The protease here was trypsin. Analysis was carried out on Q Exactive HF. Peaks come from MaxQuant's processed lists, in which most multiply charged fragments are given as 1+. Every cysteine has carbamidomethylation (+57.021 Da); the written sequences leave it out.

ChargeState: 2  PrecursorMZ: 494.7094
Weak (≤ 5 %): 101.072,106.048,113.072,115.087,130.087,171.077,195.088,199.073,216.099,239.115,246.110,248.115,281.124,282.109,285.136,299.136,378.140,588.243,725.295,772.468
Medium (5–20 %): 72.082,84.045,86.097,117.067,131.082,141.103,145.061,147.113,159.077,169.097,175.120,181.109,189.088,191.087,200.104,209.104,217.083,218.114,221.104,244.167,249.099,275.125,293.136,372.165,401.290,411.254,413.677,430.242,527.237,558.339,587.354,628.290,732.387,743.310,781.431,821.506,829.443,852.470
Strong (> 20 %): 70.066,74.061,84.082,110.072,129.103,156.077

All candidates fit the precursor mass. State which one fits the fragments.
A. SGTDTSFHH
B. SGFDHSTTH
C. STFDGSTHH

It is A, SGTDTSFHH.

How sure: secure
Ion assignments: 74.061 -> imm(T), 110.072 -> imm(H), 117.067 -> a2, 145.061 -> b2, 156.077 -> y1, 218.114 -> a3, 246.110 -> b3, 275.125 -> y2-H2O, 293.136 -> y2, 372.165 -> y6²⁺, 413.677 -> y7-H2O²⁺, 527.237 -> y4, 628.290 -> y5, 725.295 -> y6-H2O, 743.310 -> y6